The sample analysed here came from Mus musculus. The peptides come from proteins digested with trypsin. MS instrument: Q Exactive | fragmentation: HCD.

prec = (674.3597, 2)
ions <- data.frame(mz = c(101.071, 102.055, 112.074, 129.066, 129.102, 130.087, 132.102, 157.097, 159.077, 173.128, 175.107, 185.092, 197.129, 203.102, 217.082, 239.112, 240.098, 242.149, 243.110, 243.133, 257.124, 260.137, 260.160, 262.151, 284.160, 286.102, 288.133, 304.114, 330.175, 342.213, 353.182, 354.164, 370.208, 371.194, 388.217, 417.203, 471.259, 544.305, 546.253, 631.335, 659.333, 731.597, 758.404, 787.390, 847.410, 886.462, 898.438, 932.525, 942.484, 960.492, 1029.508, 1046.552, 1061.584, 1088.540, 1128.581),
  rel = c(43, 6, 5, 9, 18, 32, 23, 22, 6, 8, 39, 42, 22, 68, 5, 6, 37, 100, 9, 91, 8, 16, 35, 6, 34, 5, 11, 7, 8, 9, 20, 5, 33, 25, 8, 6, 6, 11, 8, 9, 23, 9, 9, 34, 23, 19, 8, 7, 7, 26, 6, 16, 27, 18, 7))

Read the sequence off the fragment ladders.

Taking the precursor at m/z 674.3597 with its charge of 2+, we get a neutral mass of 1346.705 Da.

y ladder as read from the C-terminus, with water plus a proton (19.018) as the base:
y1 132.102: +113.084 = L/I
y2 260.160: +128.058 = Q
y3 388.217: +128.057 = Q
y? 1046.552: +658.335 = an unresolved gap
From the end of the y ladder to the whole peptide (MH+): 301.16 = an unresolved gap

Reading from the N-terminal end, the b series starts at a proton (1.007):
b2 203.102: +202.095 = possibly A + M, or T + T (order not shown)
b? 544.305: +341.203 = an unresolved gap
b? 631.335: +87.030 = S
b? 847.410: +216.075 = possibly D + T, or E + S (order not shown)
b? 960.492: +113.082 = L/I
b? 1088.540: +128.048 = Q
MH+ - H2O - last b ion: 241.16 = possibly K + L/I, or L/I + Q (order not shown)

Across the two ladders, b 203.102 to the complement of y 1046.552: 99.07 = V
Across the two ladders, b 544.305 to the complement of y 1046.552: 242.14 = possibly E + L/I, or K + N (order not shown)

Partial sequence: (202.095 Da)V(242.14 Da)S(216.075 Da)LQQL. L stands for leucine or isoleucine, which have the same mass.

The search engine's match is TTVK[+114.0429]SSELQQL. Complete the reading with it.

The gap of 202.095 is TT, calculated 202.095.
The gap of 242.14 is K[+114.0429], calculated 242.138.
The gap of 216.075 is SE, calculated 216.075.
The whole peptide comes to 1346.704 Da, against 1346.705 measured.

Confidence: 0.99
Fragment ions: 101.071 imm. Q, 102.055 imm. E, 132.102 y1, 175.107 a2, 185.092 b2-18, 203.102 b2, 217.082 int(SE), 242.149 y2-18, 243.133 y2-17, 257.124 int(QQ), 260.160 y2, 284.160 b3-18, 286.102 int(SSE-18), 304.114 int(SSE), 330.175 int(K[+114.0429]S), 342.213 int(VK[+114.0429]), 370.208 y3-18, 371.194 y3-17, 388.217 y3, 544.305 b4, 631.335 b5, 787.390 y7-17, 847.410 b7, 942.484 b8-18, 960.492 b8, 1029.508 y8-17, 1046.552 y8, 1088.540 b9, 1128.581 y9-17